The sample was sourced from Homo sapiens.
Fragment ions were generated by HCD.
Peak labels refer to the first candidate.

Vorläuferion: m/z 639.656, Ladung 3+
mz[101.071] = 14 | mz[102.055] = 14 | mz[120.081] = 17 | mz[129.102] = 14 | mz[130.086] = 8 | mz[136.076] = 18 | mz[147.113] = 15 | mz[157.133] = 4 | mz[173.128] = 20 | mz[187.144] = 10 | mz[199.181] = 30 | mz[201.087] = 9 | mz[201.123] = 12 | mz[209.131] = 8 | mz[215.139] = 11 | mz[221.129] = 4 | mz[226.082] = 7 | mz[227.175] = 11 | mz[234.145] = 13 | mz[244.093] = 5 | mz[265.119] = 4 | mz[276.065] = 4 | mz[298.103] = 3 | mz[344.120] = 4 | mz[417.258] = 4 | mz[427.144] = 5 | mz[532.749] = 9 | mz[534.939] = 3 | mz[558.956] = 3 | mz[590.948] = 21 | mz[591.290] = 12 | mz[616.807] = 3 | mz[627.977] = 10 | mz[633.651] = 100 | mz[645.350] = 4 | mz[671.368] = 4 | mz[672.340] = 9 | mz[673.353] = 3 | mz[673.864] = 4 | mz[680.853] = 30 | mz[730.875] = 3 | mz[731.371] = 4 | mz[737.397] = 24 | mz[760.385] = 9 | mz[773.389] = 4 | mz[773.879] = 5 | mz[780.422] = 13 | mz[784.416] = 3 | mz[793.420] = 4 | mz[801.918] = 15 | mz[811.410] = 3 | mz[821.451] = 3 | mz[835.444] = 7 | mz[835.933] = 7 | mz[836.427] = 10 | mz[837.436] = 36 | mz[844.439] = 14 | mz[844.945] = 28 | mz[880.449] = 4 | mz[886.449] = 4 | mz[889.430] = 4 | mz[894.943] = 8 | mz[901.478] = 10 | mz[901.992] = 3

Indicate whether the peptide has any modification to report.
Negative.

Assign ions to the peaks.
y1 +K	147.113
y3 +RN	417.258
y3^2+	209.131
y6 +DLD	760.385
y7 +E	889.430
y11^2+	680.853
y12^2+ +I	737.397
y13^2+ +E	801.918
y14^2+ +A	837.436
y15^2+ +D	894.943
b2 +QD	244.093
y1-H2O	129.102
y1-NH3	130.086
y11-NH3^2+	672.340
y15-NH3^2+	886.449
b2-H2O	226.082
b3-NH3	298.103
b4-NH3	427.144
b8-NH3	880.449
a1	101.071
precursor-H2O^3+	633.651
int. AE	201.087
imm(E)	102.055

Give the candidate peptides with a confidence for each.
QDAEIARLMEDLDRNK - 0.99

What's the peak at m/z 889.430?
Assignment for m/z 889.430: y7, i.e. the last 7 residues (EDLDRNK), charge 1+.

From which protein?
Protein S100-A6 (S100A6, P06703), residues 49 to 64.

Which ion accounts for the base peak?
The ion at m/z 633.651 is precursor-H2O^3+, corresponding to the whole peptide after loss of water.